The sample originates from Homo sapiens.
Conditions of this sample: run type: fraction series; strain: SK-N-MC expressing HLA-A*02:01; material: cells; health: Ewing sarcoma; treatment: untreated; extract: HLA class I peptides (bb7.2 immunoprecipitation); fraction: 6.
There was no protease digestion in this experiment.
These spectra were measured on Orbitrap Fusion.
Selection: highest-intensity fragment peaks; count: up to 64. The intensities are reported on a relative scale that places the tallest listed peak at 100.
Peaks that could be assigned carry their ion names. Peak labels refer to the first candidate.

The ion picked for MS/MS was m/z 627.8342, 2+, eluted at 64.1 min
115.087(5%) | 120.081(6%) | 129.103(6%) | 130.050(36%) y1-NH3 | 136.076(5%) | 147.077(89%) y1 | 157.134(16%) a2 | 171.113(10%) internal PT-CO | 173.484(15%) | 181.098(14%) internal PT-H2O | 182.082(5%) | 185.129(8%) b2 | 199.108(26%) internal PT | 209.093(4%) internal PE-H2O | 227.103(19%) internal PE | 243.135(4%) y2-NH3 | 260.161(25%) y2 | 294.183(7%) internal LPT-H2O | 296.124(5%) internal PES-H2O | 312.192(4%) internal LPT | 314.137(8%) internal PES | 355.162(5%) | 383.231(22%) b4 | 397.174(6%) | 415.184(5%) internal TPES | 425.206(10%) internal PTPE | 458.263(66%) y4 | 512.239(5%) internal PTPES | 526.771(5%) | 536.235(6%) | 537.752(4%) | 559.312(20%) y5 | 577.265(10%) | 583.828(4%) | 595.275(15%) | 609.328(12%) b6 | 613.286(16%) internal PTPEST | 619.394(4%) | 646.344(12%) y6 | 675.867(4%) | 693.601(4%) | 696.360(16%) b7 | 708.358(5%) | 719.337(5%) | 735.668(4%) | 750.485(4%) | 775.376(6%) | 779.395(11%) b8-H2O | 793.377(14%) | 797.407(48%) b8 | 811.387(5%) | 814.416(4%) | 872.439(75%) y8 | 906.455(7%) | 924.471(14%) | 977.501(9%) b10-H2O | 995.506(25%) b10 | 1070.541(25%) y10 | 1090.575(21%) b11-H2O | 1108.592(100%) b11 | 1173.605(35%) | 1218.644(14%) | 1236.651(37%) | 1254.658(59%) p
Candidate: ALPTPESTPTLQ
Reliability: 99%
Mods: none
Precursor error: +2.8 ppm
Share of listed intensity explained: 76%
Backbone bonds with an ion: 7 of 11
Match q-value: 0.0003
From protein: Semaphorin-6A (SEMA6A, Q9H2E6)
Position in protein: 754-765
Species: Homo sapiens
Residues whose order the peaks leave open: A1-L2, P3-T4, P5-E6, P9-T10